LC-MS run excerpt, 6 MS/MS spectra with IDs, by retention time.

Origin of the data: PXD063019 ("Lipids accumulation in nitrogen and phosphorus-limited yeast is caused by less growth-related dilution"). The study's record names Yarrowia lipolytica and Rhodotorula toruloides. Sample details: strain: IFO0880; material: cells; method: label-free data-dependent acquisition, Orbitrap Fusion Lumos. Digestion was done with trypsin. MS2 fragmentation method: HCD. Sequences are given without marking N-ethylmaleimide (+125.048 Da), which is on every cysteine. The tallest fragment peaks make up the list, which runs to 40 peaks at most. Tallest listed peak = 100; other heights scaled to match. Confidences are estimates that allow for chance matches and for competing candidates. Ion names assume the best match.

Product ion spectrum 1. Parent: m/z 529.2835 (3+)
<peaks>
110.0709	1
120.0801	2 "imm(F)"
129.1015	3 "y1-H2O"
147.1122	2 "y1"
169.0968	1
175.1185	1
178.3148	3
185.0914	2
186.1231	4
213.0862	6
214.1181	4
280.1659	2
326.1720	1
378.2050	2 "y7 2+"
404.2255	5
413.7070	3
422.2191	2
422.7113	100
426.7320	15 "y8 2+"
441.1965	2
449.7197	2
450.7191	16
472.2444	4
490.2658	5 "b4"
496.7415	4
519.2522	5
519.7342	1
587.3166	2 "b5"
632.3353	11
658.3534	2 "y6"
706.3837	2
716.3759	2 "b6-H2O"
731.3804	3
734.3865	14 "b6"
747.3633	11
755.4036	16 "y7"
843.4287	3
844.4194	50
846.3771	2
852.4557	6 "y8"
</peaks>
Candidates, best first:
1. KPYTPFPPAQQPSK	90%
Modifications: none; Elemental formula: C75H112N18O20; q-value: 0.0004

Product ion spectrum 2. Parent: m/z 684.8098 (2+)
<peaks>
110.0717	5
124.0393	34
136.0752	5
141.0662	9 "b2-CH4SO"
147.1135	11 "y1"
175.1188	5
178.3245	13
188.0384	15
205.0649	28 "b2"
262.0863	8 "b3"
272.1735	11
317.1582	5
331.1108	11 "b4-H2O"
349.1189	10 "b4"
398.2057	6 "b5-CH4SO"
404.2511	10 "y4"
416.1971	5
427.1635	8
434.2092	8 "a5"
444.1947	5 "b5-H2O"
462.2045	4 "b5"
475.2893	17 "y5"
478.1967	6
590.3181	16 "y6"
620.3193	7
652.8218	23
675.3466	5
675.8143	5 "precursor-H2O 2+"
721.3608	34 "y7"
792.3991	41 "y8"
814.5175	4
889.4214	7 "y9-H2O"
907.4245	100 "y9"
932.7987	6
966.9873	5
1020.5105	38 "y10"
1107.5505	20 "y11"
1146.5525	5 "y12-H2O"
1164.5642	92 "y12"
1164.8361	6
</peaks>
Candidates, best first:
1. GM(+15.99)GSIDAMDAGTVK	99%
Modifications: oxidation on M2; Elemental formula: C54H93N15O22S2; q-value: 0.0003

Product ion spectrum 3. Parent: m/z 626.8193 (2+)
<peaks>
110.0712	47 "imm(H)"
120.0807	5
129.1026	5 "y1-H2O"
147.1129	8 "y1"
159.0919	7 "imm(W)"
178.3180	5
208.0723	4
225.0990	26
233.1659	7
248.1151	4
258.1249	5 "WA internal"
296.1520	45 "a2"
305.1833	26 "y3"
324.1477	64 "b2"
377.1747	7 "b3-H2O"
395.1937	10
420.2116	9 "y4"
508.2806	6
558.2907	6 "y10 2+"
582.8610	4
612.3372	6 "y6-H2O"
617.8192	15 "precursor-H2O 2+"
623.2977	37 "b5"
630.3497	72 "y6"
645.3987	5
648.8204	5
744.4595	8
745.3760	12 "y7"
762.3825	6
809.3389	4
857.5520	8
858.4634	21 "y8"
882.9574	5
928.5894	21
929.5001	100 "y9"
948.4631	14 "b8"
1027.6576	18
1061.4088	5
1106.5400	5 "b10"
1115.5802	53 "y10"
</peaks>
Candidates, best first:
1. HWALDPIDGTK	99%
Modifications: none; Elemental formula: C57H85N15O17; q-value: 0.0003

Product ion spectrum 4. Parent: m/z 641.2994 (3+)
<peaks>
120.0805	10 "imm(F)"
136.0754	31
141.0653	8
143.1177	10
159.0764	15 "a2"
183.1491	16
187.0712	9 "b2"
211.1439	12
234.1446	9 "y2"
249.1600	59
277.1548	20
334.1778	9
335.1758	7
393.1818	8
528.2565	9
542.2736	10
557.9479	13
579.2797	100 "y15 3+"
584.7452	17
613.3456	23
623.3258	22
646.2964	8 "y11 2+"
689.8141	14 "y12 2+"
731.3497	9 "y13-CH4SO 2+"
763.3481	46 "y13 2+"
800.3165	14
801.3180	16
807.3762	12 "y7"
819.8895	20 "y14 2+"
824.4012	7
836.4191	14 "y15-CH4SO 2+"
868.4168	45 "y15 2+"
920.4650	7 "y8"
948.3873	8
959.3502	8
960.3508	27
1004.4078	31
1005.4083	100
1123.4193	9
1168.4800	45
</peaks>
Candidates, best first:
1. GEPLFSSHM(+15.99)LDLSEESK	99%
Modifications: oxidation on M9; Elemental formula: C82H128N20O31S; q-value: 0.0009

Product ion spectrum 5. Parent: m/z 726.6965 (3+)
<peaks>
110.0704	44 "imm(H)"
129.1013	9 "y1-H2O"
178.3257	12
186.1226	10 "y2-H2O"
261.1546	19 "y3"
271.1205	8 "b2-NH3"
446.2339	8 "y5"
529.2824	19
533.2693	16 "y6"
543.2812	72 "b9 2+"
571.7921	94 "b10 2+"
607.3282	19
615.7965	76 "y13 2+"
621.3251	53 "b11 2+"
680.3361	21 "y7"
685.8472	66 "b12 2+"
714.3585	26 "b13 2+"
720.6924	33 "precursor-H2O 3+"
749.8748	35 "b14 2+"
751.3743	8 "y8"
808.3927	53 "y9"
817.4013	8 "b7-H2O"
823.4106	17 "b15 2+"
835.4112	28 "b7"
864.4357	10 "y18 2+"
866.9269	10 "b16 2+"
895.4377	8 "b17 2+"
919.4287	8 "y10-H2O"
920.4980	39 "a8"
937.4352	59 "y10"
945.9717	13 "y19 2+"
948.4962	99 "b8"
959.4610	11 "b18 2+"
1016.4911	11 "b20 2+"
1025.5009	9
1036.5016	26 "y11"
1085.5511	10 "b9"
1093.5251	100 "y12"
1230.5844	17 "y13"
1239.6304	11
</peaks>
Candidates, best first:
1. MRYPSLSIHGVEGAFSGQGGK	99%
Modifications: none; Elemental formula: C95H148N28O29S; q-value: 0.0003

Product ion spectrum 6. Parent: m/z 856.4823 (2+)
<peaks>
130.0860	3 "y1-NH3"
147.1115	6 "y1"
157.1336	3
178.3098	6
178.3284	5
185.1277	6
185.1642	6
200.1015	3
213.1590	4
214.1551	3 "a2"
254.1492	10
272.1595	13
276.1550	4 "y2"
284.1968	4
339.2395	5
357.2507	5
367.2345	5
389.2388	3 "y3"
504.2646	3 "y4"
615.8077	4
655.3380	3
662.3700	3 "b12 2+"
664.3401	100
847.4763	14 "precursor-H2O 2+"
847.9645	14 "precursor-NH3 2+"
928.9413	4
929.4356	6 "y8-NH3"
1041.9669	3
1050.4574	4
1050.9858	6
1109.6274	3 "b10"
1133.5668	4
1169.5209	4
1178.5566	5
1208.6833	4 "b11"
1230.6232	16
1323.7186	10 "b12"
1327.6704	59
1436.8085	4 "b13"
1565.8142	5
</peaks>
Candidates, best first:
1. QLALALRDEVVDLEK	90%
Modifications: none; Elemental formula: C75H130N20O25; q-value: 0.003